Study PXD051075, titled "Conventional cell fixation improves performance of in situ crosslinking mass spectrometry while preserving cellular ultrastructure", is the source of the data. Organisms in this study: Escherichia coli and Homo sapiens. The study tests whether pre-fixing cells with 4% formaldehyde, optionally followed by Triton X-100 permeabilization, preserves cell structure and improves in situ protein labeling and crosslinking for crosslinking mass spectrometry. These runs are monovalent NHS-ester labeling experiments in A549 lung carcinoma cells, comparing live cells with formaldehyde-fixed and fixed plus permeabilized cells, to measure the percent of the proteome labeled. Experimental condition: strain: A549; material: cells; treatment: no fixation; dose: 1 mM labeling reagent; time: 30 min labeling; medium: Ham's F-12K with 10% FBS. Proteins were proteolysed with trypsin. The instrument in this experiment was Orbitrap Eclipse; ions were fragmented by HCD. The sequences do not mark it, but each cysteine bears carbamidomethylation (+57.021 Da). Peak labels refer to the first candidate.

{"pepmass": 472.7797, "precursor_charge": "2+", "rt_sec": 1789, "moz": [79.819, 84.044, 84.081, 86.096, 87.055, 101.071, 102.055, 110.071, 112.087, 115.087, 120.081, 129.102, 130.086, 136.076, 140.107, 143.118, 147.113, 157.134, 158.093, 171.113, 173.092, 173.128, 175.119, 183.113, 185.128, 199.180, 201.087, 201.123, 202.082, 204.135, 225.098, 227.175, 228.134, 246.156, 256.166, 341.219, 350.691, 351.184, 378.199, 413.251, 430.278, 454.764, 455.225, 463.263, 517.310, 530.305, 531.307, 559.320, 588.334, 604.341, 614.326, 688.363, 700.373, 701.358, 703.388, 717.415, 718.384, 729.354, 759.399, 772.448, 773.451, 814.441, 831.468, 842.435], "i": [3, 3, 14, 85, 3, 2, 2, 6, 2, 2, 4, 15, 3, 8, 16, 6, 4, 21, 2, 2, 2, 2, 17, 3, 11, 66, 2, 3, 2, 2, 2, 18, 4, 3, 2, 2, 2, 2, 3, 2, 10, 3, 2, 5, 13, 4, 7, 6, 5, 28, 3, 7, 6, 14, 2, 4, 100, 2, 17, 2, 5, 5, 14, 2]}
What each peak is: 86.10 [immonium L/I]; 87.06 [immonium N]; 112.09 [immonium R-NH3]; 158.09 [y1-NH3]; 175.12 [y1]; 199.18 [a2]; 202.08 [int NS]; 227.18 [b2]; 228.13 [int LN]; 246.16 [y2]; 256.17 [int K(prop)A]; 341.22 [b3]; 350.69 [y6-H2O^2]; 351.18 [y6-NH3^2]; 413.25 [y3-NH3]; 430.28 [y3]; 517.31 [y4]; 604.34 [y5]; 700.37 [y6-H2O]; 701.36 [y6-NH3]; 718.38 [y6]; 814.44 [y7-NH3]; 831.47 [y7]
Top hit: LLNSSK(prop)AR
Estimated confidence: 90%
Calculated mass: 943.5451 Da; Error: -0.2 ppm; From protein: Plectin (PLEC, Q15149); Measured neutral mass: 943.545 Da; Order taken from the database: none